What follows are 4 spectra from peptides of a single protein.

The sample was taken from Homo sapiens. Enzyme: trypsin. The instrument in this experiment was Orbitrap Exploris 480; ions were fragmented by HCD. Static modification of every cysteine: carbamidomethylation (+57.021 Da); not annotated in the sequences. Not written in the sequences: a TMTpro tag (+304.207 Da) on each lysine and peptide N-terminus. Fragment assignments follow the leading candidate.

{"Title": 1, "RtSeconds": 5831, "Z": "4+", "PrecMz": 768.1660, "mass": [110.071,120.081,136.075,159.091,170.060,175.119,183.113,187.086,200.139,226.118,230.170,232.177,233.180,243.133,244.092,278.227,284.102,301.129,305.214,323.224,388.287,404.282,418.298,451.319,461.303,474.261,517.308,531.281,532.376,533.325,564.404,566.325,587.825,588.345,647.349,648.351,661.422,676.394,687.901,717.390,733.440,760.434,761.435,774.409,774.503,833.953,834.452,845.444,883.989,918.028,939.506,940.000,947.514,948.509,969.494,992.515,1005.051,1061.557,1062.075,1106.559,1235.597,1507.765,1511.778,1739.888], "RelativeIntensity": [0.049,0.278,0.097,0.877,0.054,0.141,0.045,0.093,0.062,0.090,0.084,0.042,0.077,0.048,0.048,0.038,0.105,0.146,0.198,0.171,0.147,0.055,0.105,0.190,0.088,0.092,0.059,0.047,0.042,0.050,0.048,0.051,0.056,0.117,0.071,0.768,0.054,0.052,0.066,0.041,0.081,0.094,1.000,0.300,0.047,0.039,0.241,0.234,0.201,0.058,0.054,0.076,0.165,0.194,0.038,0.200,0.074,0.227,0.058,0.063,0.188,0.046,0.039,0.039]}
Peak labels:
m/z 175.119: y1 +R
m/z 517.308: y4 +TLQ
m/z 588.345: y5 +A
m/z 717.390: y6 +E
m/z 774.409: y7 +G
m/z 845.444: y8 +A
m/z 992.515: y9 +F
m/z 1106.559: y10 +N
m/z 1235.597: y11 +E
m/z 834.452: y12++ +K
m/z 883.989: y13++ +V
m/z 948.509: y14++ +E
m/z 1005.051: y15++ +L
m/z 1062.075: y16++ +N
m/z 418.298: b1 +I
m/z 533.325: b2 +D
m/z 648.351: b3 +D
m/z 761.435: b4 +I
m/z 947.514: b5 +W
m/z 1061.557: b6 +N
m/z 918.028: b10++
m/z 939.506: y14-H2O++
m/z 940.000: y14-NH3++
m/z 733.440: a4
m/z 243.133: LE internal
m/z 244.092: EN internal
m/z 301.129: WN internal
m/z 532.376: VK internal
m/z 661.422: EVK internal
m/z 676.394: KEN internal
m/z 774.503: LEVK internal
m/z 120.081: imm F
m/z 159.091: imm W
m/z 305.214: tag ion
Suggested sequence: IDDIWNLEVKENFAGEATLQR
Conf.: confident, 99%
Next best: none

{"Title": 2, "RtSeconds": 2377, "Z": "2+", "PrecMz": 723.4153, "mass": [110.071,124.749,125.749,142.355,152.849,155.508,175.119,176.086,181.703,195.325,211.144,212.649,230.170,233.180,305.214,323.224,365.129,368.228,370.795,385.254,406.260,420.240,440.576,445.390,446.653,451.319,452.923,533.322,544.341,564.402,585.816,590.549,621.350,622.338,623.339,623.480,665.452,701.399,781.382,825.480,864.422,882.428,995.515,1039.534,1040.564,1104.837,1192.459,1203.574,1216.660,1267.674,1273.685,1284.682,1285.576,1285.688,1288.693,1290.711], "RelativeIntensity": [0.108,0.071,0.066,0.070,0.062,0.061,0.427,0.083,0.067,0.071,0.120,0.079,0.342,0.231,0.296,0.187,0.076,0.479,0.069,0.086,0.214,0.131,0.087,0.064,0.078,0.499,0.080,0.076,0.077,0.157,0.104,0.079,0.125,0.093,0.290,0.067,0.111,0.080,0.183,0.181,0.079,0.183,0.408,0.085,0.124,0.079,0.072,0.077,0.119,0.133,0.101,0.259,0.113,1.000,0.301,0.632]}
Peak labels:
m/z 451.319: y1 +K
m/z 564.402: y2 +L
m/z 665.452: y3 +T
m/z 825.480: y4 +C
m/z 1040.564: y6 +SQ
m/z 406.260: b1 +T
m/z 621.350: b3 +SQ
m/z 781.382: b4 +C
m/z 882.428: b5 +T
m/z 995.515: b6 +L
m/z 864.422: b5-H2O
m/z 305.214: tag ion
Suggested sequence: TSQCTLK
Conf.: fairly confident, 95%
Next best: none

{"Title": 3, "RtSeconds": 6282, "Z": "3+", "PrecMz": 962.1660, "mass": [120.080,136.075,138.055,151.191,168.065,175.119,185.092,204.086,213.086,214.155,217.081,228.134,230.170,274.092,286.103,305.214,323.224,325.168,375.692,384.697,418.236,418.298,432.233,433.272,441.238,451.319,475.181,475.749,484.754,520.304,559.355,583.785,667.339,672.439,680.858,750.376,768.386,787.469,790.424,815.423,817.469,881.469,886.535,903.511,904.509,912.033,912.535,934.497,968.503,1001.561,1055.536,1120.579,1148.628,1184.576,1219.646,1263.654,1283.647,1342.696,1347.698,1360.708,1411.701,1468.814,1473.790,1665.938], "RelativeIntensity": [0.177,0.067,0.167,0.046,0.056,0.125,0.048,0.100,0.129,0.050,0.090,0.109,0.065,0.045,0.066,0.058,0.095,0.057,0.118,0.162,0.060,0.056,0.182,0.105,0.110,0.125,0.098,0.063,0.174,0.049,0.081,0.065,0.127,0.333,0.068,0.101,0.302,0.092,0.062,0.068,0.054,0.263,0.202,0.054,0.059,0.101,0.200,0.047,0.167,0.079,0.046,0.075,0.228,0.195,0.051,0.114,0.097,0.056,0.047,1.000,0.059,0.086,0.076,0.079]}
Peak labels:
m/z 175.119: y1 +R
m/z 559.355: y5
m/z 672.439: y6 +L
m/z 787.469: y7 +D
m/z 886.535: y8 +V
m/z 1001.561: y9 +D
m/z 1148.628: y10 +F
m/z 1263.654: y11 +D
m/z 1360.708: y12 +P
m/z 680.858: y12++
m/z 1473.790: y13 +I
m/z 433.272: b1 +Q
m/z 520.304: b2 +S
m/z 667.339: b3 +M[Oxidation]
m/z 768.386: b4 +T
m/z 881.469: b5 +L
m/z 968.503: b6 +S
m/z 1055.536: b7 +S
m/z 1184.576: b8 +E
m/z 1283.647: b9 +V
m/z 1411.701: b10 +Q
m/z 1342.696: y12-H2O
m/z 750.376: b4-H2O
m/z 817.469: b5-CH4SO
m/z 904.509: b6-CH4SO
m/z 1120.579: b8-CH4SO
m/z 1219.646: b9-CH4SO
m/z 1347.698: b10-CH4SO
m/z 185.092: PD-CO internal
m/z 213.086: PD internal
m/z 217.081: SE internal
m/z 228.134: VQ internal
m/z 475.181: PDFD internal
m/z 120.080: imm F
m/z 305.214: tag ion
Suggested sequence: QSM[Oxidation]TLSSEVQIPDFDVDLGTILR
Conf.: confident, 99%
Next best: none

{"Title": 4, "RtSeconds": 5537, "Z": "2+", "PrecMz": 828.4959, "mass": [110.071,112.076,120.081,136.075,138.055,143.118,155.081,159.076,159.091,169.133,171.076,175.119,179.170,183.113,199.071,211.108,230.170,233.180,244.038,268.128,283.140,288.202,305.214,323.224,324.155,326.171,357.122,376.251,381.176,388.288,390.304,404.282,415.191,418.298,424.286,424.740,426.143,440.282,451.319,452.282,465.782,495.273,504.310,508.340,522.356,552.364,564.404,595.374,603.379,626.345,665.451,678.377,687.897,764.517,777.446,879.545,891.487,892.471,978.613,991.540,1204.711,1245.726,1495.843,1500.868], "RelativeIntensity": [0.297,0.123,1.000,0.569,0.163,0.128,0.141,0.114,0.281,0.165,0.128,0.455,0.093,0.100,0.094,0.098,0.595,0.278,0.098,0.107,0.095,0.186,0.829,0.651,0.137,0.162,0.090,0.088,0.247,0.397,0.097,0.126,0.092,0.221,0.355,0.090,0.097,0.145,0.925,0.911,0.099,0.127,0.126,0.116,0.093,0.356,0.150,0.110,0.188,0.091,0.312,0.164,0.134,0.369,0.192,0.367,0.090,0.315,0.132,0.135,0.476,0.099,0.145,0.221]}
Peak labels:
m/z 451.319: y1 +K
m/z 552.364: y2 +T
m/z 665.451: y3 +L
m/z 764.517: y4 +V
m/z 879.545: y5 +D
m/z 978.613: y6 +V
m/z 1204.711: y8 +PE
m/z 452.282: b1 +F
m/z 678.377: b3 +PE
m/z 777.446: b4 +V
m/z 892.471: b5 +D
m/z 991.540: b6 +V
m/z 424.286: a1
m/z 326.171: PEV internal
m/z 120.081: imm F
m/z 305.214: tag ion
Suggested sequence: FPEVDVLTK
Conf.: confident, 99%
Next best: none

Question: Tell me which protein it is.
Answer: Apolipoprotein B-100 (APOB, P04114).